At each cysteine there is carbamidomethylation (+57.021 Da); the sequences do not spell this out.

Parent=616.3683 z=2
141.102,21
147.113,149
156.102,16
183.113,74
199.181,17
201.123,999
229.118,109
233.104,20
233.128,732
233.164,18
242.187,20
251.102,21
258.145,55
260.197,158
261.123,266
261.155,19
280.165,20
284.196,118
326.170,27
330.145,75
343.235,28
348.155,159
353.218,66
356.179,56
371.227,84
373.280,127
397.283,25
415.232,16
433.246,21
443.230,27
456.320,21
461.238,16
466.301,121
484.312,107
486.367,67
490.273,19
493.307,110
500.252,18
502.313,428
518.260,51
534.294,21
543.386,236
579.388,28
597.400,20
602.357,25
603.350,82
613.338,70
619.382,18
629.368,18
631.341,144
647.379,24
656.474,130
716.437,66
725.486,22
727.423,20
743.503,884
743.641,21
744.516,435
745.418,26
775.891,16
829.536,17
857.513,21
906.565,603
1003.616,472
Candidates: {"DLPYSLGLLLK": 0.99}
Modified residues: none
Calculated mass: 1230.7224 Da
Matched intensity: 79%
Precursor neutral mass: 1230.722 Da
Stretches of unproven order: D1-L2
Annotated peaks: y1 at 147.113, a2 at 201.123, b2 at 229.118, PY-CO internal at 233.128, y2-H2O at 242.187, YS internal at 251.102, SLG internal at 258.145, y2 at 260.197, PY internal at 261.123, LGL internal at 284.196, b3 at 326.170, PYS-H2O internal at 330.145, PYS internal at 348.155, SLGL internal at 371.227, y3 at 373.280, LGLL internal at 397.283, LPYS internal at 461.238, y4 at 486.367, y9-H2O^2 at 493.307, y9^2 at 502.313, PYSLG internal at 518.260, y5 at 543.386, PYSLGL internal at 631.341, y6 at 656.474, y7-H2O at 725.486, y7 at 743.503, y8 at 906.565, y9 at 1003.616

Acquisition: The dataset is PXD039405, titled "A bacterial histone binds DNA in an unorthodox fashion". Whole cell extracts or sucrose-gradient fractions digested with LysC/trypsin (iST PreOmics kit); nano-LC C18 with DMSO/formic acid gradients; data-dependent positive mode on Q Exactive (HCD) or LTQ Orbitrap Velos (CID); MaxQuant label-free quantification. Sample conditions: organism: Bdellovibrio bacteriovorus; material: cells; extract: whole cell extract; method: Q Exactive, HCD, 120 min gradient. Digest: trypsin. Fragmentation mode: HCD.